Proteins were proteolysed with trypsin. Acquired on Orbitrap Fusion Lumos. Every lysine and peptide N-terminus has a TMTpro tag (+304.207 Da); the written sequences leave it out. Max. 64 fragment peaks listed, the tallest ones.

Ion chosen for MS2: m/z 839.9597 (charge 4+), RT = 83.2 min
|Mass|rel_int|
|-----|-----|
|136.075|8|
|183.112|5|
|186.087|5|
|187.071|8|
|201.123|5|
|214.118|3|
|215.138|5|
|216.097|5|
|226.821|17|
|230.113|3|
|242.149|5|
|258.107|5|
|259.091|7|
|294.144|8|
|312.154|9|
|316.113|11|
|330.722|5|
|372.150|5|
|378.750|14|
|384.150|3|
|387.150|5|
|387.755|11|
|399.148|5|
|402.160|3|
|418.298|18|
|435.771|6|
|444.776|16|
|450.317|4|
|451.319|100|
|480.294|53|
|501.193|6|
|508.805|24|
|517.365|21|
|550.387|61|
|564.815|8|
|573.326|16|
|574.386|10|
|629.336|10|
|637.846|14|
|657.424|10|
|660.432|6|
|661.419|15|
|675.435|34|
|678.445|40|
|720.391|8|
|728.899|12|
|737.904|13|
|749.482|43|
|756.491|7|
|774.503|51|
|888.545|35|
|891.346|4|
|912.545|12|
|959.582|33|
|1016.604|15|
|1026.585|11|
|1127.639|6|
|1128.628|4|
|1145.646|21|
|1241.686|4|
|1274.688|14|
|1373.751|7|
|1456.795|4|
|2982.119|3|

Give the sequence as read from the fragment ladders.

A precursor at m/z 839.9597 with charge 4+ means a neutral mass of 3355.810 Da.

y ladder (C-terminus first), start = water + proton (19.018):
y1 451.319: +432.301 = K(+304.21)
y2 550.387: +99.068 = V
y3 678.445: +128.058 = Q
y4 749.482: +71.037 = A
y5 912.545: +163.063 = Y
y6 1026.585: +114.040 = N
y7 1127.639: +101.054 = T
y8 1241.686: +114.047 = N
End of the y ladder to MH+: 2115.13 = a gap (residues unknown)

Beginning at a proton (1.007), read the b ions from the N-terminus:
b1 418.298: +417.291 = L/I with the terminal +304.21
b2 517.365: +99.067 = V
b3 574.386: +57.021 = G
b4 675.435: +101.049 = T
b5 774.503: +99.068 = V
b6 888.545: +114.042 = N
b7 959.582: +71.037 = A
b8 1016.604: +57.022 = G
b9 1145.646: +129.042 = E
b10 1274.688: +129.042 = E
b11 1373.751: +99.063 = V

b 1373.751 plus y 1241.686 differs from the neutral mass plus two protons by 742.39 = a gap (residues unknown)

That gives LVGTVNAGEEV<gap 742.39>NTNYAQVK; these steps do not settle the rest. I and L are not distinguished.

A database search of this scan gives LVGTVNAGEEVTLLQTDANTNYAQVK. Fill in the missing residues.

The gap of 742.39 is TLLQTDA, calculated 742.386.
Whole peptide: calculated 3355.812 Da, measured 3355.810.

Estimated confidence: confident
Fragment annotation:
mz,ion
136.075,imm. Y
183.112,int TV-18
186.087,int NA
187.071,int GE
201.123,int TV
214.118,int VN
215.138,int TL
216.097,int NT
230.113,int QT
242.149,int LQ
258.107,int AGE
259.091,int EE
316.113,int GEE
372.150,int NAGE
387.150,int AGEE
402.160,int TDAN
418.298,b(1)
451.319,y(1)
517.365,b(2)
550.387,y(2)
574.386,b(3)
657.424,b(4)-18
660.432,y(3)-18
661.419,y(3)-17
675.435,b(4)
678.445,y(3)
749.482,y(4)
756.491,b(5)-18
774.503,b(5)
888.545,b(6)
912.545,y(5)
959.582,b(7)
1016.604,b(8)
1026.585,y(6)
1127.639,y(7)
1128.628,b(9)-17
1145.646,b(9)
1241.686,y(8)
1274.688,b(10)
1373.751,b(11)
1456.795,b(12)-18